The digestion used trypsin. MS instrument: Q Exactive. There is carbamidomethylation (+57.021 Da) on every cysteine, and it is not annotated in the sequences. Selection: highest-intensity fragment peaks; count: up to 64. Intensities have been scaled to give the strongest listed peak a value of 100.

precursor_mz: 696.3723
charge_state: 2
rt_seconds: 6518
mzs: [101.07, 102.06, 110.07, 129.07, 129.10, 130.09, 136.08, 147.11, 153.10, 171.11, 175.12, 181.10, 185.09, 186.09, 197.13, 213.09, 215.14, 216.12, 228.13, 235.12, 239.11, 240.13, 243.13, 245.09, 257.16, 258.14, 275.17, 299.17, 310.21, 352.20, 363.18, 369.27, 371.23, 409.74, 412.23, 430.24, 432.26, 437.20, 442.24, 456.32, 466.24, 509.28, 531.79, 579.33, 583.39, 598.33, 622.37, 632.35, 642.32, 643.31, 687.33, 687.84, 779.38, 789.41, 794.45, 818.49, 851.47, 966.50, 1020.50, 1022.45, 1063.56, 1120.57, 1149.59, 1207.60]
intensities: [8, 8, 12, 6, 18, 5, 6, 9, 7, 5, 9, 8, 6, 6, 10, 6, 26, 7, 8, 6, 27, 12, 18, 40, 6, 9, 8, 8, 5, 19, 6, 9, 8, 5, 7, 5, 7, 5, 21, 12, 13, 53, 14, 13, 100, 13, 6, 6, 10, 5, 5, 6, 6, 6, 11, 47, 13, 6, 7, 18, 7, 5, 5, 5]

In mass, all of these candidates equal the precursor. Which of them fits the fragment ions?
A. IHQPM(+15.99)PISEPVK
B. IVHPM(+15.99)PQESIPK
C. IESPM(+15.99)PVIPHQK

Which one? C, IESPM(+15.99)PVIPHQK. The matched b and y ions number 1 for A, 1 for B and 10 for C.

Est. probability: 0.99
Assigned peaks: {"147.11": "y(1)+", "275.17": "y(2)+", "412.23": "y(3)+", "509.28": "y(4)+", "622.37": "y(5)+", "818.49": "y(7)+", "409.74": "y(7)++", "531.79": "y(9)++", "1149.59": "y(10)+", "243.13": "b(2)+", "129.10": "y(1)-H2O+", "130.09": "y(1)-NH3+", "257.16": "y(2)-H2O+", "258.14": "y(2)-NH3+", "215.14": "a(2)+", "310.21": "internal PVI", "363.18": "internal PHQ", "101.07": "immonium Q", "102.06": "immonium E", "110.07": "immonium H"}